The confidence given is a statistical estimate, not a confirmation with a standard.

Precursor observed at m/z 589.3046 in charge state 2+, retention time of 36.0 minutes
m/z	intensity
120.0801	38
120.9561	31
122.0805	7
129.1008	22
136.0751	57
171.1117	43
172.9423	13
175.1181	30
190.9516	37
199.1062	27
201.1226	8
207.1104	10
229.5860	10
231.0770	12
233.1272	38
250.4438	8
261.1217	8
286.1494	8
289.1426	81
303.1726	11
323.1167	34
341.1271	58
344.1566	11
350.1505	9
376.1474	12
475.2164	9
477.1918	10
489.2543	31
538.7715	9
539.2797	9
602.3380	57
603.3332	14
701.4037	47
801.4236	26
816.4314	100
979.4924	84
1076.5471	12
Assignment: TPYDVLWQR (prob. 0.99)
Modifications: none | Elemental formula: C55H80N14O15 | Theoretical neutral mass: 1176.5928 Da | Intensity explained: 59% | Taxon: Vibrio cholerae | Precursor neutral mass: 1176.595 Da
Fragment matches: 136.0751 is Y immonium, 171.1117 is a2, 175.1181 is y1, 199.1062 is b2, 233.1272 is int. PY-CO, 261.1217 is int. PY, 286.1494 is y2-NH3, 303.1726 is y2, 344.1566 is b3-H2O, 376.1474 is int. PYD, 475.2164 is int. PYDV, 477.1918 is b4, 489.2543 is y3, 538.7715 is y8^2, 602.3380 is y4, 701.4037 is y5, 816.4314 is y6, 979.4924 is y7, 1076.5471 is y8

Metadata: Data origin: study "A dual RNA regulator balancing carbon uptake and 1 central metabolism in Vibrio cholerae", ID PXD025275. The sample under study is from Vibrio cholerae O1 biovar El Tor str. N16961. Recorded for this sample: material: cell lysate immunoprecipitate; genotype: wild type with SPA-tagged vcdP over-expression plasmid; treatment: anti-FLAG pull-down; medium: LB; time: mid-log phase. Protein cleavage by trypsin. Peptides were fragmented with HCD and the spectra were recorded on Q Exactive Plus.